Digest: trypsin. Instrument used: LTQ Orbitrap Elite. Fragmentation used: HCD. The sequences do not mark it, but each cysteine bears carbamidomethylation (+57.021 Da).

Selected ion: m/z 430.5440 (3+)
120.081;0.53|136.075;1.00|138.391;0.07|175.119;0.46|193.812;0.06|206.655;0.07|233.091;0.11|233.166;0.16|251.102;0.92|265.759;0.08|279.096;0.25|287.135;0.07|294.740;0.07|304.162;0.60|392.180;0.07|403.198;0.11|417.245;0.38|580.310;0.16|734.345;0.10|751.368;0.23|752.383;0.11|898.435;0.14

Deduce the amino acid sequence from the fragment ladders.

The 3+ precursor ion, m/z 430.5440, has neutral mass 1288.610 Da.

y ions read from the C-terminal end; the starting point is water plus a proton (19.018):
y1 175.119: +156.101 = R
y2 304.162: +129.043 = E
y3 417.245: +113.083 = L/I
y4 580.310: +163.065 = Y
y6 751.368: +171.058 = tentatively G + N, order unknown
y7 898.435: +147.067 = F
MH+ exceeds the last y ion by 391.18, corresponding to an unassigned stretch

b fragments, read from the N-terminus, starting with one proton (1.007):
b2 279.096: +278.089 = tentatively D + Y, or M + M(+15.99), order unknown
b3 392.180: +113.084 = L/I

Putting the steps together: (278.089 Da)LF(171.058 Da)YLER. This is not a full sequence. Each L may be isoleucine.

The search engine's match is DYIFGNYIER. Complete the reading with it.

The gap of 278.089 is DY, calculated 278.090.
The gap of 171.058 is GN, calculated 171.064.
Its calculated mass is 1288.609 Da, and the precursor gives 1288.610.

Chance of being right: 99%
Peaks accounted for:
y1	175.119
y2	304.162
y3	417.245
y4	580.310
y6	751.368
y7	898.435
b2	279.096
b3	392.180
y2-NH3	287.135
y6-NH3	734.345
a2	251.102
F immonium	120.081
Y immonium	136.075